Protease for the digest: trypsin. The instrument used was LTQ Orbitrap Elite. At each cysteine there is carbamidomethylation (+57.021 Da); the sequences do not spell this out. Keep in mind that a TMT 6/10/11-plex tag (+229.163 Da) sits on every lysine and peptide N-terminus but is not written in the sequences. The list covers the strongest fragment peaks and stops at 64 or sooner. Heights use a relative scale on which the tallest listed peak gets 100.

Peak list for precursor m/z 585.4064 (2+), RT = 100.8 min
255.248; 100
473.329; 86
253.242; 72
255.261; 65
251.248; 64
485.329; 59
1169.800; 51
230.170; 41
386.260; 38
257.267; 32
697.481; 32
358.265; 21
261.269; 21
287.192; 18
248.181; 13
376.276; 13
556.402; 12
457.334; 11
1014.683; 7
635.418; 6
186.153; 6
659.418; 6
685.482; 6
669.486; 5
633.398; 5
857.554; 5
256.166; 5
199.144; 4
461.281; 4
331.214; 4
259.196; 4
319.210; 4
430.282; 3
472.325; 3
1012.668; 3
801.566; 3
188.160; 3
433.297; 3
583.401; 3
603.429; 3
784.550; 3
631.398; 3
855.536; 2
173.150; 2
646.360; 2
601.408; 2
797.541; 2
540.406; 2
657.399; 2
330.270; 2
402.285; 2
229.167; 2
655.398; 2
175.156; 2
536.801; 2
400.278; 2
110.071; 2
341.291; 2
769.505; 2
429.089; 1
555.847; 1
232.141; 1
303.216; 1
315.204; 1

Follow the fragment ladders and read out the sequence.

The precursor at m/z 585.4064, charge 2+, has a neutral mass of 1168.798 Da.

Here is the y series, read from the C-terminus and starting from water plus a proton (19.018):
y1 376.276: +357.258 = K(+229.16)
y2 473.329: +97.053 = P
y4 685.482: +212.153 = a gap consistent with L/I + V
y5 784.550: +99.068 = V
Spacing between the final y ion and MH+: 385.26 = a gap consistent with R, or G + V, after taking off the terminal +229.16

From the N-terminus, the b series, with one proton (1.007) as its origin:
b1 287.192: +286.185 = G with the terminal +229.16
b2 386.260: +99.068 = V
b3 485.329: +99.069 = V
b5 697.481: +212.152 = a gap consistent with L/I + V
Gap from the last b ion to MH+ - H2O: 454.31 = a gap consistent with K(+229.16) + P

That gives GVV<gap 212.152>PK; these steps do not settle the rest.

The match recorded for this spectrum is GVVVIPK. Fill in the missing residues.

212.152 Da is VI, whose residues add up to 212.152.
The whole peptide comes to 1168.795 Da, against 1168.798 measured.

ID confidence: 90%
Peak assignments:
230.17	cleaved tag
259.20	a(1)
287.19	b(1)
358.27	a(2)
376.28	y(1)
386.26	b(2)
457.33	a(3)
473.33	y(2)
485.33	b(3)
669.49	a(5)
685.48	y(4)
697.48	b(5)
784.55	y(5)
1169.80	precursor